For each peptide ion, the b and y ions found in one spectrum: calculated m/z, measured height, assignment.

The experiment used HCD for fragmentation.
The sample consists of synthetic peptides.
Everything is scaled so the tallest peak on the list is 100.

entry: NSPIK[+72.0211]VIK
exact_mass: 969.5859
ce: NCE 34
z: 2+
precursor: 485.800
m_z: [147.113, 202.082, 260.197, 299.135, 359.265, 385.263, 428.779, 559.381, 672.465, 769.518, 856.550]
int: [56, 26, 23, 3, 17, 63, 2, 63, 43, 100, 7]
assignment: ["y1", "b2", "y2", "b3", "y3", "y6++", "y7++", "y4", "y5", "y6", "y7"]

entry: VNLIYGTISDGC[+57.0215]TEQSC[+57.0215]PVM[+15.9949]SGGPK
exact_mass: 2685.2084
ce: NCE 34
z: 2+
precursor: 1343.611
m_z: [214.119, 327.203, 445.241, 592.276, 788.397]
int: [95, 100, 23, 15, 27]
assignment: ["b2", "b3", "y5", "y6", "y8"]

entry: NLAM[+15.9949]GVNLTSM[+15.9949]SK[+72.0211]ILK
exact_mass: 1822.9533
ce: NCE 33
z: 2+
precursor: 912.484
m_z: [147.113, 228.134, 260.197, 299.171, 373.281, 446.207, 503.228, 573.397, 602.297, 660.429, 763.402, 807.464, 829.424, 894.496, 995.544, 1108.628, 1222.671, 1251.571, 1378.761]
int: [47, 100, 27, 72, 16, 11, 10, 13, 17, 15, 3, 8, 5, 29, 35, 12, 33, 6, 11]
assignment: ["y1", "b2", "y2", "b3", "y3", "b4", "b5", "y4", "b6", "y5", "y13++", "y6", "b8", "y7", "y8", "y9", "y10", "b12", "y12"]

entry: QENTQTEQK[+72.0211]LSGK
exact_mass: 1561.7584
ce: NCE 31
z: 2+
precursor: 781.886
m_z: [147.113, 204.134, 258.108, 291.166, 366.716, 372.151, 404.250, 473.199, 580.265, 601.258, 604.366, 708.834, 732.425, 861.468, 959.406, 962.515, 1090.574, 1159.523, 1191.622, 1272.607, 1305.664, 1416.660, 1434.707]
int: [39, 39, 37, 100, 1, 20, 54, 22, 1, 3, 42, 3, 33, 33, 4, 68, 16, 1, 18, 1, 21, 1, 2]
assignment: ["y1", "y2", "b2", "y3", "y6++", "b3", "y4", "b4", "b9++", "b5", "y5", "b12++", "y6", "y7", "b8", "y8", "y9", "b9", "y10", "b10", "y11", "b12", "y12"]

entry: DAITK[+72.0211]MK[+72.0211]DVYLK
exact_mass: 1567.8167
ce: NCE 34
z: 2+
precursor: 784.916
m_z: [147.113, 187.071, 260.197, 300.155, 401.203, 419.239, 423.260, 522.329, 584.818, 601.319, 635.342, 637.356, 732.360, 837.472, 968.512, 1168.628, 1269.676, 1382.760]
int: [53, 51, 37, 30, 17, 2, 54, 27, 11, 5, 6, 38, 3, 47, 100, 45, 65, 3]
assignment: ["y1", "b2", "y2", "b3", "b4", "y6++", "y3", "y4", "y8++", "b5", "y9++", "y5", "b6", "y6", "y7", "y8", "y9", "y10"]

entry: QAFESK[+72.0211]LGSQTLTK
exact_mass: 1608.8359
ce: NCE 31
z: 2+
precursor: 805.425
m_z: [147.113, 200.103, 248.160, 347.171, 361.245, 424.248, 462.292, 476.214, 590.351, 632.343, 677.383, 705.877, 732.372, 734.404, 847.488, 876.446, 1047.604, 1134.636, 1263.679, 1410.747, 1481.785]
int: [26, 35, 42, 35, 17, 6, 15, 7, 12, 7, 29, 4, 1, 100, 83, 7, 36, 58, 35, 22, 6]
assignment: ["y1", "b2", "y2", "b3", "y3", "y8++", "y4", "b4", "y5", "y11++", "y6", "y12++", "b13++", "y7", "y8", "b7", "y9", "y10", "y11", "y12", "y13"]

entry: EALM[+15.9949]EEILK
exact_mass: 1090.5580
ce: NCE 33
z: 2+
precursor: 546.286
m_z: [147.113, 201.087, 260.197, 314.171, 461.206, 481.765, 502.324, 590.249, 962.523]
int: [92, 12, 100, 57, 13, 18, 32, 5, 44]
assignment: ["y1", "b2", "y2", "b3", "b4", "y8++", "y4", "b5", "y8"]

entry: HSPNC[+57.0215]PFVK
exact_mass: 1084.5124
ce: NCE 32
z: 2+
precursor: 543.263
m_z: [147.113, 218.601, 225.098, 246.181, 298.616, 322.151, 347.142, 393.250, 420.677, 431.218, 436.194, 474.734, 490.302, 596.225, 650.333, 693.277, 764.376, 840.346, 861.429, 939.414, 948.461]
int: [28, 1, 100, 18, 8, 1, 6, 2, 1, 7, 4, 3, 22, 23, 7, 1, 7, 10, 66, 3, 33]
assignment: ["y1", "b4++", "b2", "y2", "b5++", "b3", "b6++", "y3", "b7++", "y7++", "b4", "y8++", "y4", "b5", "y5", "b6", "y6", "b7", "y7", "b8", "y8"]

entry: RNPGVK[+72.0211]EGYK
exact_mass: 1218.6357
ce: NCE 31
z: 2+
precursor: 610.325
m_z: [147.113, 271.151, 310.176, 362.709, 367.198, 368.204, 425.226, 427.230, 455.741, 475.253, 496.240, 524.294, 532.275, 537.272, 696.356, 724.410, 795.425, 852.446, 853.453, 910.474, 949.499, 1063.542, 1073.537]
int: [100, 56, 35, 13, 74, 11, 3, 7, 18, 4, 42, 44, 1, 5, 17, 32, 2, 1, 64, 67, 28, 13, 45]
assignment: ["y1", "b2", "y2", "b6++", "y3", "b3", "b4", "b7++", "b8++", "y8++", "y4", "b5", "y9++", "b9++", "y5", "b6", "y6", "y7", "b7", "b8", "y8", "y9", "b9"]

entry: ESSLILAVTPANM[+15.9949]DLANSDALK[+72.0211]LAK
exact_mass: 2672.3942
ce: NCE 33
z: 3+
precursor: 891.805
m_z: [147.113, 218.150, 304.114, 331.234, 417.198, 530.282, 531.350, 643.366, 644.434, 714.403, 715.471, 813.472, 830.498, 880.448, 917.530, 930.972, 1031.573, 1102.610, 1215.694, 1330.721]
int: [51, 41, 28, 50, 57, 38, 58, 20, 16, 19, 25, 12, 11, 70, 50, 33, 93, 100, 26, 52]
assignment: ["y1", "y2", "b3", "y3", "b4", "b5", "y4", "b6", "y5", "b7", "y6", "b8", "y7", "y16++", "y8", "y17++", "y9", "y10", "y11", "y12"]